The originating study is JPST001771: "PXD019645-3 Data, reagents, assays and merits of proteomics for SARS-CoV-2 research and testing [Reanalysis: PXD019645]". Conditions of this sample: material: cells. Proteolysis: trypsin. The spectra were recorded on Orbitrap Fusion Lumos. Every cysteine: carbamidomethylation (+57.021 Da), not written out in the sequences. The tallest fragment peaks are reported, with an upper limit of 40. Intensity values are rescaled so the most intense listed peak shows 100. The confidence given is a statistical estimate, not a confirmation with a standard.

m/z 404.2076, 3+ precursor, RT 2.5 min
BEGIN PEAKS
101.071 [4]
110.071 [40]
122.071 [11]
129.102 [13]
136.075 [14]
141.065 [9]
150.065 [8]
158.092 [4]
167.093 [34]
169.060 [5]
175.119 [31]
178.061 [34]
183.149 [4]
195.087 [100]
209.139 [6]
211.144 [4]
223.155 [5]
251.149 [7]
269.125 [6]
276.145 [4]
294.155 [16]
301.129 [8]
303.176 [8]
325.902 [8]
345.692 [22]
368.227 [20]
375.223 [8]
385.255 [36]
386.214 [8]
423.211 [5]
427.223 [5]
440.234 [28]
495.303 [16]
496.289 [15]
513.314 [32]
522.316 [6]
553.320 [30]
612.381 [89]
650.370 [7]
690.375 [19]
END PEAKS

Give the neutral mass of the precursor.
1209.601 Da, where the mass equals 3 times (m/z − 1.00728).

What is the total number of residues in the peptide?
Residue count: 10.

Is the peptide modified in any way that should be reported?
None.

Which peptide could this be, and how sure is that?
ANTAYHLHQR
Chance of being right: 0.99
Could also be: none found

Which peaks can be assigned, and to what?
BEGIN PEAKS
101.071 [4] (imm. Q)
110.071 [40] (imm. H)
122.071 [11] (?)
129.102 [13] (?)
136.075 [14] (imm. Y)
141.065 [9] (?)
150.065 [8] (?)
158.092 [4] (a2)
167.093 [34] (?)
169.060 [5] (b2-NH3)
175.119 [31] (y1)
178.061 [34] (?)
183.149 [4] (?)
195.087 [100] (?)
209.139 [6] (?)
211.144 [4] (?)
223.155 [5] (?)
251.149 [7] (?)
269.125 [6] (b3-H2O)
276.145 [4] (?)
294.155 [16] (?)
301.129 [8] (?)
303.176 [8] (y2)
325.902 [8] (?)
345.692 [22] (y5++)
368.227 [20] (?)
375.223 [8] (?)
385.255 [36] (?)
386.214 [8] (?)
423.211 [5] (y3-NH3)
427.223 [5] (y6++)
440.234 [28] (y3)
495.303 [16] (?)
496.289 [15] (?)
513.314 [32] (?)
522.316 [6] (?)
553.320 [30] (y4)
612.381 [89] (?)
650.370 [7] (?)
690.375 [19] (y5)
END PEAKS

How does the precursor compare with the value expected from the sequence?
That is an error of +0.6 ppm, since the calculated m/z is 404.2074.

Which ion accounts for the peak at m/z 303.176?
Peak at m/z 303.176, assigned y2: the last 2 residues (QR), charge 1+.

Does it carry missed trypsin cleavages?
Count: 0.